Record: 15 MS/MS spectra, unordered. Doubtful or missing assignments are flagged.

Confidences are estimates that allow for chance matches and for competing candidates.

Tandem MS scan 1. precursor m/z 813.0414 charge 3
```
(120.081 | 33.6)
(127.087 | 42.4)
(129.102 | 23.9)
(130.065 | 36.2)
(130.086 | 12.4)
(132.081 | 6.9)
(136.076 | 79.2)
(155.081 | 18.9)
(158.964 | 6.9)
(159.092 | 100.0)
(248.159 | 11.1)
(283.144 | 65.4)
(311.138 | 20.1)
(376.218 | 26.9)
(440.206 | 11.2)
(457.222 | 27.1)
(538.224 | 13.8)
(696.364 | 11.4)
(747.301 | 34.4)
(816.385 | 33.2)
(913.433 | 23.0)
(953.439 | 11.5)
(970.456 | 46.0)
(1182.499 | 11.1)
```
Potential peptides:
- YFENGKDVNDWVGPPNNN[Deamidated]GATK, 0.75
- YFENGKDVNDWVGPPN[Deamidated]NNGATK, 0.10
- YFENGKDVNDWVGPPNN[Deamidated]NGATK, 0.05
The fragments leave the site open.
Observed mass: 2436.102 Da
Annotation (top candidate): 120.081: imm. F; 127.087: internal GP-CO; 129.102: y1-H2O; 130.086: y1-NH3; 136.076: imm. Y; 155.081: internal GP; 159.092: imm. W; 248.159: y2; 283.144: a2; 311.138: b2; 376.218: y4; 457.222: y9²⁺; 538.224: internal PPNNN[Deamidated]; 816.385: y8; 913.433: y9; 953.439: b8; 970.456: y10; 1182.499: b10

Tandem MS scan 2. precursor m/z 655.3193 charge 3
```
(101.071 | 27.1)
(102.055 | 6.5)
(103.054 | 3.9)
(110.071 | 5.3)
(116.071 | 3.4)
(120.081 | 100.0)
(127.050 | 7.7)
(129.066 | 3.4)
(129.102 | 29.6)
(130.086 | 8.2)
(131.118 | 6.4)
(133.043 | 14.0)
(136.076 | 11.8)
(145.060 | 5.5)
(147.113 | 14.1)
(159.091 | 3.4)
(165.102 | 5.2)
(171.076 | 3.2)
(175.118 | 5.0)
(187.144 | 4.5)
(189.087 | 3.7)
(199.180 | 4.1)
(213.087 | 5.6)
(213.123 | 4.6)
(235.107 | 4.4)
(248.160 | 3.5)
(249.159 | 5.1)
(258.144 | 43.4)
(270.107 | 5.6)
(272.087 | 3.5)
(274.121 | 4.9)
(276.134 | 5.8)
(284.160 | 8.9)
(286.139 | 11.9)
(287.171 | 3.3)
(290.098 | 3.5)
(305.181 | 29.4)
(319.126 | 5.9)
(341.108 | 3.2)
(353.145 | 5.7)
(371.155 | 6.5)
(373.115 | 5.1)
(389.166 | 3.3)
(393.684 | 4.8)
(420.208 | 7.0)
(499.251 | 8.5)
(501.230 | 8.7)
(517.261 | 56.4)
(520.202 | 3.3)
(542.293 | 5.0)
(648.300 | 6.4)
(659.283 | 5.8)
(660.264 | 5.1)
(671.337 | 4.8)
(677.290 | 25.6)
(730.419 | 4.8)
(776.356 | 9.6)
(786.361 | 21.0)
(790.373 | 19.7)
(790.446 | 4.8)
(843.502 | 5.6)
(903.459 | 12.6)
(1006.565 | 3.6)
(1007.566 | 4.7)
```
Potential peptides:
- [Carbamidomethyl]-DLKQEDFQLLC[Carbamidomethyl]PDGTK, 0.70
Observed mass: 1962.936 Da
Annotation: 101.071: imm. Q; 102.055: imm. E; 116.071: y2-NH3²⁺; 120.081: imm. F; 129.102: y1-H2O; 130.086: y1-NH3; 133.043: imm. C(cam); 145.060: a1; 147.113: y1; 213.087: internal PD; 248.160: y2; 258.144: a2; 270.107: internal PDG; 274.121: internal LC[Carbamidomethyl]; 276.134: internal FQ; 286.139: b2; 287.171: y3-H2O; 305.181: y3; 371.155: internal PDGT; 373.115: internal C[Carbamidomethyl]PD; 393.684: b6²⁺; 420.208: y4; 499.251: y5-H2O; 501.230: internal KQED; 517.261: y5; 520.202: internal QEDF; 542.293: b4; 659.283: y6-H2O; 660.264: y6-NH3; 671.337: b5; 677.290: y6; 786.361: b6; 790.373: y7; 903.459: y8

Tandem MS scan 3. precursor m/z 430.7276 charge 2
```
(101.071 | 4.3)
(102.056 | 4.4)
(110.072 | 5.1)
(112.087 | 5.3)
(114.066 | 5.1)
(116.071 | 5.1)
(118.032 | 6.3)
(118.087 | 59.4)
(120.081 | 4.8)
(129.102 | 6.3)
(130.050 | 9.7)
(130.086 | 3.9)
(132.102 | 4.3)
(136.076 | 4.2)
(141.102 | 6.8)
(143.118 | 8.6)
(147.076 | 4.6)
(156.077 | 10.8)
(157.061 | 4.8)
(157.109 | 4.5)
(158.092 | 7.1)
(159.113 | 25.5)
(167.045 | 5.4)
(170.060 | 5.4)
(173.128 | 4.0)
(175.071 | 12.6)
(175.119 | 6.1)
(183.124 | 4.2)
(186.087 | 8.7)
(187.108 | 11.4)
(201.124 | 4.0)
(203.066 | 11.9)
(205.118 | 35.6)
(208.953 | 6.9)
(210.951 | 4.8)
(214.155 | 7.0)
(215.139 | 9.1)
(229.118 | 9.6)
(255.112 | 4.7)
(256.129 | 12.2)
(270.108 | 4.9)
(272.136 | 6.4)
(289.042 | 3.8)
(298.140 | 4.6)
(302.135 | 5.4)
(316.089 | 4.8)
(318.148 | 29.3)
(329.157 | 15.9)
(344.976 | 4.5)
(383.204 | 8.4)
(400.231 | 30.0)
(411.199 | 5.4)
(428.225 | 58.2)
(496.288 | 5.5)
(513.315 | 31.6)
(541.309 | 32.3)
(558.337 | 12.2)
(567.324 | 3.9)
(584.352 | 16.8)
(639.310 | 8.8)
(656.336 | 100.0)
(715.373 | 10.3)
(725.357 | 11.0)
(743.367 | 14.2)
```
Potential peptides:
- RDGVLDSV, 0.99
Elemental formula: C35H61N11O14
Mass error: +0.8 ppm
Cleavages seen: 6 of 7
Observed mass: 859.441 Da
Annotation: 112.087: imm. R-NH3; 118.087: y1; 175.071: internal DS-CO; 187.108: y2-H2O; 201.124: internal LD-CO; 203.066: internal DS; 205.118: y2; 229.118: internal LD; 255.112: b2-NH3; 272.136: b2; 302.135: y3-H2O; 329.157: b3; 400.231: a4; 411.199: b4-NH3; 428.225: b4; 513.315: a5; 541.309: b5; 639.310: b6-NH3; 656.336: b6; 715.373: a7; 725.357: b7-H2O; 743.367: b7

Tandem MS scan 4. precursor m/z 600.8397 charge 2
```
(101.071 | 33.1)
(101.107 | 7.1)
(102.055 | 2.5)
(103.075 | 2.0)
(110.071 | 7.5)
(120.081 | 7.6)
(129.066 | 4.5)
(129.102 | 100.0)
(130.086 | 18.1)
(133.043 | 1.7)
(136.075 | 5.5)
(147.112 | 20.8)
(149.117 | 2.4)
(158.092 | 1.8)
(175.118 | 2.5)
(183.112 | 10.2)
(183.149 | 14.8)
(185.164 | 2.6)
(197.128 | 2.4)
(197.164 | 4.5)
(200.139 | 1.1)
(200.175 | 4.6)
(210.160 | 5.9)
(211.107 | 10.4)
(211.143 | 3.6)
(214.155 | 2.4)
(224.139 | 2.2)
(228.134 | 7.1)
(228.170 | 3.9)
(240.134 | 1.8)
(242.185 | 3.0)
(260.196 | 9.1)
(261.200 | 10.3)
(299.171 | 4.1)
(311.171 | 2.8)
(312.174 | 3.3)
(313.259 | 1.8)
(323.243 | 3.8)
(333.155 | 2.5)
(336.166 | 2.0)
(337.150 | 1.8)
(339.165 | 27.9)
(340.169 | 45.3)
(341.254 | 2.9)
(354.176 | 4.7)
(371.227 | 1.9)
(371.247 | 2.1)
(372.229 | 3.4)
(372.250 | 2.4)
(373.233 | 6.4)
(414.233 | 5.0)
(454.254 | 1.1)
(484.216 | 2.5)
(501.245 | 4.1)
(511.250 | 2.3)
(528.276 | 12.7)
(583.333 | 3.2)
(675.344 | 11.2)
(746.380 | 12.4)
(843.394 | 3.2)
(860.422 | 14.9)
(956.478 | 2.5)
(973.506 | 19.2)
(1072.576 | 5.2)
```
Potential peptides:
- KVINAFND[Dehydrated]GLK, 0.85
Elemental formula: C55H89N15O15
Mass error: -1.2 ppm
Cleavages seen: 9 of 10
Observed mass: 1199.665 Da
Annotation: 101.107: a1; 120.081: imm. F; 129.102: y1-H2O; 130.086: y1-NH3; 147.112: y1; 200.175: a2; 210.160: b2-H2O; 211.143: b2-NH3; 228.170: b2; 242.185: y2-H2O; 260.196: y2; 299.171: internal INA; 313.259: a3; 323.243: b3-H2O; 333.155: internal NAF; 341.254: b3; 414.233: y4; 511.250: y5-NH3; 528.276: y5; 675.344: y6; 746.380: y7; 843.394: y8-NH3; 860.422: y8; 956.478: y9-NH3; 973.506: y9; 1072.576: y10

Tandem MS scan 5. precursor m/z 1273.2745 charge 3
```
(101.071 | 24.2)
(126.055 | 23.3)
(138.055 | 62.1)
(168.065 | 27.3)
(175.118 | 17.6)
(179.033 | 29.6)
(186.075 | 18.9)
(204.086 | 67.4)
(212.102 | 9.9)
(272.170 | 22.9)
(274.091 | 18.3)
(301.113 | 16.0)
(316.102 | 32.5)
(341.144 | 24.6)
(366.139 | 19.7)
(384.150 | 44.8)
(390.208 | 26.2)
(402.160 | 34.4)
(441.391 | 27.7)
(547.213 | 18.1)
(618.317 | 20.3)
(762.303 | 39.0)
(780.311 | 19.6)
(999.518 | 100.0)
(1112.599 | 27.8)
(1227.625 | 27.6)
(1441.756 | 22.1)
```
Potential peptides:
- [Carbamyl]-EQTYNTLLC[Carbamidomethyl]PQDAELQENWTLDLPANVVEGSAR, 0.40
Observed mass: 3816.802 Da
Annotation: 101.071: imm. Q; 175.118: y1; 301.113: b2; 341.144: internal PQD; 384.150: b3-H2O; 390.208: y4; 402.160: b3; 547.213: b4-H2O; 618.317: y6; 762.303: b6-H2O; 780.311: b6; 999.518: y10; 1112.599: y11; 1227.625: y12; 1441.756: y14

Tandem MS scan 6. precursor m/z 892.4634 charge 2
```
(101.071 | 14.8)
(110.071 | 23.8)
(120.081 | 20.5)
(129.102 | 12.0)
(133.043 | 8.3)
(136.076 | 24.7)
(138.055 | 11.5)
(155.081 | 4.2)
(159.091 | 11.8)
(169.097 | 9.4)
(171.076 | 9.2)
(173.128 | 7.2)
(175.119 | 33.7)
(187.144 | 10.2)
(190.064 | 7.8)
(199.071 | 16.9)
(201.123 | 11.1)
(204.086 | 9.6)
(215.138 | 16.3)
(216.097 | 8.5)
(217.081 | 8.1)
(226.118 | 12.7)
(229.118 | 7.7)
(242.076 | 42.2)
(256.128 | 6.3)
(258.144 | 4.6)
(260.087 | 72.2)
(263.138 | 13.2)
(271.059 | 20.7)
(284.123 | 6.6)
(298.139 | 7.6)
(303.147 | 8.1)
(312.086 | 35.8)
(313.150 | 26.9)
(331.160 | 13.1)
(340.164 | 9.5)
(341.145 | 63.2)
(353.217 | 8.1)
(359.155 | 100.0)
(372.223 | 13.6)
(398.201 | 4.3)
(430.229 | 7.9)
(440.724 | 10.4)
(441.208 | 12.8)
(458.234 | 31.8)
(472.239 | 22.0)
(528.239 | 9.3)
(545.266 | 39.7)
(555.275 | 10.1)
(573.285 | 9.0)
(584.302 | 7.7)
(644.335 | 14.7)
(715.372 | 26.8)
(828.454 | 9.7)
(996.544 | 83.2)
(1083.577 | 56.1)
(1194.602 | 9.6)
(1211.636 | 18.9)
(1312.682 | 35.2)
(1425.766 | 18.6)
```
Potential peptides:
- DIELTQSPALAVSPGER selected as M+1, 0.99
Elemental formula: C76H127N21O28
Cleavages seen: 12 of 16
Observed mass: 1782.912 Da (M+1 peak)
Annotation: 101.071: imm. Q; 175.119: y1; 201.123: a2; 229.118: b2; 256.128: internal SPA; 258.144: internal AVS; 284.123: internal PGE; 313.150: internal QSP; 353.217: internal PALA; 430.229: internal LTQS; 441.208: y4-NH3; 458.234: y4; 472.239: internal ELTQ; 528.239: y5-NH3; 545.266: y5; 644.335: y6; 715.372: y7; 828.454: y8; 996.544: y10; 1083.577: y11; 1194.602: y12-NH3; 1211.636: y12; 1312.682: y13; 1425.766: y14

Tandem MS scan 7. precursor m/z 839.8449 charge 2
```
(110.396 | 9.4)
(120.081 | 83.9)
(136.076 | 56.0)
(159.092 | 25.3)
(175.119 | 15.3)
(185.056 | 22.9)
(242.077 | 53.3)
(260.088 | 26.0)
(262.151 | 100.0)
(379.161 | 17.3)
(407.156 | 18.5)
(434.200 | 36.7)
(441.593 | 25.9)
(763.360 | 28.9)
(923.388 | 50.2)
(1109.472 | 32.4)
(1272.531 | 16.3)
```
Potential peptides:
- DSGFYWC[Carbamidomethyl]LTDGDSR, 0.99
Elemental formula: C72H99N19O26S
Mass error: +1.4 ppm
Cleavages seen: 8 of 13
Observed mass: 1677.675 Da
Annotation: 120.081: imm. F; 136.076: imm. Y; 159.092: imm. W; 175.119: y1; 185.056: b2-H2O; 242.077: b3-H2O; 260.088: b3; 262.151: y2; 379.161: a4; 407.156: b4; 434.200: y4; 763.360: y7; 923.388: y8; 1109.472: y9; 1272.531: y10

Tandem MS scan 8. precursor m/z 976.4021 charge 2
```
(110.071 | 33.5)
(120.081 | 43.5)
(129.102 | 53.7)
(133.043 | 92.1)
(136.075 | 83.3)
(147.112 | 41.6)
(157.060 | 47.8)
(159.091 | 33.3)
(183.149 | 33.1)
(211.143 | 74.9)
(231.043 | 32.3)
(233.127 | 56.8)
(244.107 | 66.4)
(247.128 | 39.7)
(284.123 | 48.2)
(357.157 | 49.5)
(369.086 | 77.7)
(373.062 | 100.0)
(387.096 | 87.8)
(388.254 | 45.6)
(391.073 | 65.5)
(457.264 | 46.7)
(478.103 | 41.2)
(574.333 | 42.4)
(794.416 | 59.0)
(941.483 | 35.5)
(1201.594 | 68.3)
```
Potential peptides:
- C[Pyro-carbamidomethyl]SC[Carbamidomethyl]SSGEPYFGYWGALK, 0.75
Observed mass: 1950.790 Da
Annotation: 120.081: imm. F; 129.102: y1-H2O; 133.043: imm. C(cam); 136.075: imm. Y; 147.112: y1; 159.091: imm. W; 231.043: b2; 244.107: internal WG; 284.123: internal GEP; 373.062: b3-H2O; 388.254: y4; 391.073: b3; 478.103: b4; 574.333: y5; 794.416: y7; 941.483: y8; 1201.594: y10

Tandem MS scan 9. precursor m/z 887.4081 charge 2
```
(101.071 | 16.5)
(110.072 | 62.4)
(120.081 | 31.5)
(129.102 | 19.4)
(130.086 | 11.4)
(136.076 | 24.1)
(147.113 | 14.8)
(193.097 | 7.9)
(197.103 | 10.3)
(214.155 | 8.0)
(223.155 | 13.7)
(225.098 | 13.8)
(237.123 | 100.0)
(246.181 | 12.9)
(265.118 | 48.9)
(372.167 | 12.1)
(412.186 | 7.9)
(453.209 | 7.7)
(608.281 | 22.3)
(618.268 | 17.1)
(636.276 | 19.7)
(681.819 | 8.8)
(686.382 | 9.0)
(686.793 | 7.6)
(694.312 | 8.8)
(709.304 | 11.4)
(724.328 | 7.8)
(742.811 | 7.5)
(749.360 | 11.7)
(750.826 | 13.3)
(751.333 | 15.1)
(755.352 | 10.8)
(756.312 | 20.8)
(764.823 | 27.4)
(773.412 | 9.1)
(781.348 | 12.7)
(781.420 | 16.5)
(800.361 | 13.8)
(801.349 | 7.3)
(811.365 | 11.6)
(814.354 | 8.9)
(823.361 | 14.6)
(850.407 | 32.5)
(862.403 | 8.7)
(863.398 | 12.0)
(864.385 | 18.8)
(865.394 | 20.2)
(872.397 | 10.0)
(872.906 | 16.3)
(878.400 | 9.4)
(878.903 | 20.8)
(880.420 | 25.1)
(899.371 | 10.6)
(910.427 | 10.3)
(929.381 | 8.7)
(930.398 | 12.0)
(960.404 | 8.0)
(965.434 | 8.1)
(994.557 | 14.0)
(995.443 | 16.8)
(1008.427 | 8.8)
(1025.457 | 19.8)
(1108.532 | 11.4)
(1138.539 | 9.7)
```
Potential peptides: unidentified
Observed mass: 1772.802 Da

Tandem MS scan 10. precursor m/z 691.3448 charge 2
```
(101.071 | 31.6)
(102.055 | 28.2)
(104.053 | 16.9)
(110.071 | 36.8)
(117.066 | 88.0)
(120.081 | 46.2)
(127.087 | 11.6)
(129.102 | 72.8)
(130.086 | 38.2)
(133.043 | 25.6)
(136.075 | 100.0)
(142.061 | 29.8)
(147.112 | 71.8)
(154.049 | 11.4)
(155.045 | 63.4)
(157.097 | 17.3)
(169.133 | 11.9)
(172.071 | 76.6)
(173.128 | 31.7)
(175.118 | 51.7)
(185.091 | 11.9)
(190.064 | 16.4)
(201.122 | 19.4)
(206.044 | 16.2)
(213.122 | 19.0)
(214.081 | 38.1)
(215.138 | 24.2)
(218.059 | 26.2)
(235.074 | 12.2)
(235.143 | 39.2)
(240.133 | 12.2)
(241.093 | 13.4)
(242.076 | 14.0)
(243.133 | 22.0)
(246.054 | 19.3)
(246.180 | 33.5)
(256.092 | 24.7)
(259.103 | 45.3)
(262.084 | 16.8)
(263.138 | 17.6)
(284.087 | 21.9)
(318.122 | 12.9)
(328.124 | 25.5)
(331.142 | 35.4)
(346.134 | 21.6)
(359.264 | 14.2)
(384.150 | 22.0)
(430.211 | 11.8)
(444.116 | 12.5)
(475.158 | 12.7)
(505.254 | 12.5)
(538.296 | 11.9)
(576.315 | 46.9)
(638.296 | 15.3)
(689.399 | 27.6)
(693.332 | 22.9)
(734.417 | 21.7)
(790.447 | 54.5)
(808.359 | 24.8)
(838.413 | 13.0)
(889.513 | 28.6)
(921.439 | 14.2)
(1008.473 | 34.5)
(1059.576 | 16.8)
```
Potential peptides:
- [Carbamidomethyl]-SNSM[Oxidation]VTLGC[Carbamidomethyl]LVK, 0.70
Observed mass: 1380.675 Da
Annotation: 104.053: imm. M; 117.066: a1; 129.102: y1-H2O; 130.086: y1-NH3; 133.043: imm. C(cam); 147.112: y1; 241.093: b2-H2O; 242.076: b2-NH3; 246.180: y2; 259.103: b2; 328.124: b3-H2O; 331.142: internal LGC[Carbamidomethyl]; 346.134: b3; 359.264: y3; 430.211: internal GC[Carbamidomethyl]LV; 475.158: b4-H2O; 576.315: y5; 689.399: y6; 790.447: y7; 889.513: y8; 1059.576: y10-CH4SO

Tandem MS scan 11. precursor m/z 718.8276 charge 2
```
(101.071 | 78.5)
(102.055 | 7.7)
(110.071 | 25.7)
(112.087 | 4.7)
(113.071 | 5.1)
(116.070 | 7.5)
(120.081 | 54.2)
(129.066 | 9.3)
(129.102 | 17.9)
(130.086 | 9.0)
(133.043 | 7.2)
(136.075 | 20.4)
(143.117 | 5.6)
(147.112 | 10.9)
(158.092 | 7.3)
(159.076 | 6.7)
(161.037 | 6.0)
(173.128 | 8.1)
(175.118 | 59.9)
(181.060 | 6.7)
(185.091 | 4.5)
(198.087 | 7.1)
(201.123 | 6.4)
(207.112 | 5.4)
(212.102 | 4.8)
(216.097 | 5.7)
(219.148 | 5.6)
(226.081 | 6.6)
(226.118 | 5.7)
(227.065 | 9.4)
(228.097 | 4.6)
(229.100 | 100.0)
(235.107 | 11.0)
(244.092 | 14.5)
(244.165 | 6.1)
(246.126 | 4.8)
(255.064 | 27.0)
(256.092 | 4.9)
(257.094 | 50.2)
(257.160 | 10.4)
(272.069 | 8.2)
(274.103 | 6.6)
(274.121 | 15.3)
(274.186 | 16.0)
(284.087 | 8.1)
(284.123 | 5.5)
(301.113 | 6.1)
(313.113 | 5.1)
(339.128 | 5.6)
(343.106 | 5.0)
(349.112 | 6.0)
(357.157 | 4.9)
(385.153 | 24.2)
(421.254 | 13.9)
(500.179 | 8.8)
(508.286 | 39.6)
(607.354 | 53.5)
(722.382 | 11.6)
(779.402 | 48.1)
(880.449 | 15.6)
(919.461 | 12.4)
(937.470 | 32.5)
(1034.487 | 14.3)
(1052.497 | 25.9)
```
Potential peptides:
- C[Carbamidomethyl]LQ[Ammonia-loss]DGTGDVSFVR, 0.75
Observed mass: 1435.641 Da
Annotation: 112.087: imm. R-NH3; 120.081: imm. F; 133.043: a1; 158.092: y1-NH3; 159.076: internal GT; 175.118: y1; 198.087: internal GTG-H2O; 207.112: internal SF-CO; 216.097: internal GTG; 227.065: internal Q[Ammonia-loss]D; 235.107: internal SF; 246.126: a2; 256.092: internal DGT-H2O; 257.160: y2-NH3; 274.103: internal DGT; 274.121: b2; 274.186: y2; 284.087: internal Q[Ammonia-loss]DG; 357.157: a3; 385.153: b3; 421.254: y3; 500.179: b4; 508.286: y4; 607.354: y5; 722.382: y6; 779.402: y7; 880.449: y8; 919.461: y9-H2O; 937.470: y9; 1034.487: y10-H2O; 1052.497: y10

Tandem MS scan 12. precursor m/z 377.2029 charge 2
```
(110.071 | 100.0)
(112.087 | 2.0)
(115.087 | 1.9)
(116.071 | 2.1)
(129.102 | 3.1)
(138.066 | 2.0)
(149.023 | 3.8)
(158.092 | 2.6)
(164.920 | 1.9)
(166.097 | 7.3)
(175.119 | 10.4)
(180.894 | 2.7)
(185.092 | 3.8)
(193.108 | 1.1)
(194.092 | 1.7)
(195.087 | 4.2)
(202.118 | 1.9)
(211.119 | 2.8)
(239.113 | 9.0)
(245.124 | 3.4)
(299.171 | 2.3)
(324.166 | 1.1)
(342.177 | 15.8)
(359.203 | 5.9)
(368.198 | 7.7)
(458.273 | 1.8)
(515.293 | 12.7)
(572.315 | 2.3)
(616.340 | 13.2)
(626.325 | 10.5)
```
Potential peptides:
- HTGVPSR, 0.99
Elemental formula: C31H52N12O10
Mass error: -2.2 ppm
Cleavages seen: 5 of 6
Observed mass: 752.391 Da
Annotation: 110.071: imm. H; 112.087: imm. R-NH3; 158.092: y1-NH3; 175.119: y1; 185.092: internal PS; 211.119: a2; 239.113: b2; 245.124: y2-NH3; 342.177: y3-NH3; 359.203: y3; 368.198: parent-H2O²⁺; 458.273: y4; 515.293: y5; 616.340: y6

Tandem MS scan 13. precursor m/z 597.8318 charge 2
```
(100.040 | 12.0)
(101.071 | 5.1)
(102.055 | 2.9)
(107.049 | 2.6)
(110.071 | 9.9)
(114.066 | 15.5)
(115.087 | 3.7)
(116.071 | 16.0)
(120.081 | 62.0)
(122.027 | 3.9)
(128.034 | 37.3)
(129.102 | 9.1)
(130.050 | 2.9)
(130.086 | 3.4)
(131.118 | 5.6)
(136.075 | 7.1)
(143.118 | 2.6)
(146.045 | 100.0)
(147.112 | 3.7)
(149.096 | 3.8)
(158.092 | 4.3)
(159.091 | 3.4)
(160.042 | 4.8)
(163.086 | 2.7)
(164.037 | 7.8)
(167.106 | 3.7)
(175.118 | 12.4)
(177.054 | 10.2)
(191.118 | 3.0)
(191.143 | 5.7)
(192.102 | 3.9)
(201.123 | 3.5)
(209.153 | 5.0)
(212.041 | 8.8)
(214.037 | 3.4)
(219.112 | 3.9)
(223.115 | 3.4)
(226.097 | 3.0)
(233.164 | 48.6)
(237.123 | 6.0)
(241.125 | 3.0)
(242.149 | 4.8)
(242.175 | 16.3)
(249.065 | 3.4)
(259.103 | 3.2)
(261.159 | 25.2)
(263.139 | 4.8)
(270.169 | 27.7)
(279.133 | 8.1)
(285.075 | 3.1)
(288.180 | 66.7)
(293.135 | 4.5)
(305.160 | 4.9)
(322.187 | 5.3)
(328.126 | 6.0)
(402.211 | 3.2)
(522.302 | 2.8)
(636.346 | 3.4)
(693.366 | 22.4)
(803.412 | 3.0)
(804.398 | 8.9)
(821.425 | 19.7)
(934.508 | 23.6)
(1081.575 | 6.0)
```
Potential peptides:
- IFLQGNSIFR, 0.99
Elemental formula: C56H87N15O14
Mass error: -5.6 ppm
Cleavages seen: 8 of 9
Observed mass: 1193.649 Da
Annotation: 101.071: imm. Q; 120.081: imm. F; 158.092: y1-NH3; 175.118: y1; 233.164: a2; 259.103: internal GNS; 261.159: b2; 305.160: y2-NH3; 322.187: y2; 402.211: y7-H2O²⁺; 522.302: y4; 636.346: y5; 693.366: y6; 803.412: y7-H2O; 804.398: y7-NH3; 821.425: y7; 934.508: y8; 1081.575: y9

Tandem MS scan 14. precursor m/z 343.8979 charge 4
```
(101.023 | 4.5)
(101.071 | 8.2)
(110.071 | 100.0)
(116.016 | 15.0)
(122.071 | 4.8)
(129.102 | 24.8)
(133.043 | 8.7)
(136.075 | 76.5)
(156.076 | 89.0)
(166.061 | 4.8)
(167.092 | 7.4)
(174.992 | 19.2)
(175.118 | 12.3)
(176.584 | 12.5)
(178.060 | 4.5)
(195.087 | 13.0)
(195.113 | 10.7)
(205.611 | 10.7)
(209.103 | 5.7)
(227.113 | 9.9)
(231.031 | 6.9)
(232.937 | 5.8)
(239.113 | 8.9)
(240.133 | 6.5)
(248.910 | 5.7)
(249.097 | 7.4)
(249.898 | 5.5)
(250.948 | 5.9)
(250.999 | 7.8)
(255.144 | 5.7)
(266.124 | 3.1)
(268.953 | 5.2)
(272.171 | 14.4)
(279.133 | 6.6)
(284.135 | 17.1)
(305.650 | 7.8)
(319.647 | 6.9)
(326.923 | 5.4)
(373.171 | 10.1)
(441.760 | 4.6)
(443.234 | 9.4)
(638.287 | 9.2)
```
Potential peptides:
- KEDAGHYQC[Carbamidomethyl]GAH, 0.85
Elemental formula: C56H81N19O20S
Mass error: -0.1 ppm
Cleavages seen: 5 of 11
Observed mass: 1371.562 Da
Annotation: 101.071: imm. Q; 110.071: imm. H; 133.043: imm. C(cam); 136.075: imm. Y; 156.076: y1; 167.092: internal GH-CO; 195.087: internal GH; 209.103: y2-H2O; 227.113: y2; 240.133: b2-H2O; 266.124: y3-H2O; 284.135: y3; 319.647: b6²⁺; 373.171: b3; 638.287: b6

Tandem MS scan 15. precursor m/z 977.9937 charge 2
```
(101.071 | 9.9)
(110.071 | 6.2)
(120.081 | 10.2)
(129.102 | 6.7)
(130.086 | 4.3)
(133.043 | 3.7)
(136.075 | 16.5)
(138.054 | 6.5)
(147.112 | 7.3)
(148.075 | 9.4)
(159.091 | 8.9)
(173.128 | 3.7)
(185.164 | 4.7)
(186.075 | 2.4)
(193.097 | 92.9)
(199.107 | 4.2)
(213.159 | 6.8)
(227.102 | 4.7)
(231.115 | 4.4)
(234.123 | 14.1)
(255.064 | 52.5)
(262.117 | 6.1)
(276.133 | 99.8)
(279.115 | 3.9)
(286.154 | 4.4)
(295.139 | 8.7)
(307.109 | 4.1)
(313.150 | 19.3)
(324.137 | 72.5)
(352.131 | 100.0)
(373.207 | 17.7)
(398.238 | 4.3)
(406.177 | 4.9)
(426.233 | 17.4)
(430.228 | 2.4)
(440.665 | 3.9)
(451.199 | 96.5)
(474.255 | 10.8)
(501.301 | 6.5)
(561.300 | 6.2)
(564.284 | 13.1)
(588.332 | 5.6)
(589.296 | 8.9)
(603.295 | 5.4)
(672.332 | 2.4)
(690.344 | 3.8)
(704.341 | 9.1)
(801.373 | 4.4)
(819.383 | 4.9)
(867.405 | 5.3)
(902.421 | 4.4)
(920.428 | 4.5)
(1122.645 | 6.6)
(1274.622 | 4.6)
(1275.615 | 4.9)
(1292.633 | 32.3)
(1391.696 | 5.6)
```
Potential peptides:
- [Carbamidomethyl]-YMVLVPSQLYTETPEK, 0.70
Observed mass: 1953.973 Da
Annotation: 101.071: imm. Q; 129.102: y1-H2O; 130.086: y1-NH3; 136.075: imm. Y; 147.112: y1; 185.164: internal VL-CO; 193.097: a1; 199.107: internal TP; 213.159: internal VL; 227.102: internal PE; 231.115: internal MV; 295.139: internal PSQ-H2O; 313.150: internal PSQ; 324.137: a2; 352.131: b2; 373.207: y3; 426.233: internal PSQL; 451.199: b3; 474.255: y4; 564.284: b4; 589.296: internal PSQLY; 603.295: y5; 690.344: internal PSQLYT; 704.341: y6; 867.405: y7; 1274.622: y11-H2O; 1275.615: y11-NH3; 1292.633: y11; 1391.696: y12

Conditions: Species of origin: Rattus norvegicus. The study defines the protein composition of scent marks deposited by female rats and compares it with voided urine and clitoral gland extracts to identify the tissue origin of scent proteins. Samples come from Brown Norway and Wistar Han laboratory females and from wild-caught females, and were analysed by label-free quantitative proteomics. Scent marks, urine or clitoral gland extracts diluted in 25 mM ammonium bicarbonate, in-solution trypsin digestion; nanoLC C18 (50 cm) 3-40% acetonitrile gradient, Q Exactive or Q Exactive HF, DDA top-10 HCD, label-free quantification. Digestion protease: trypsin.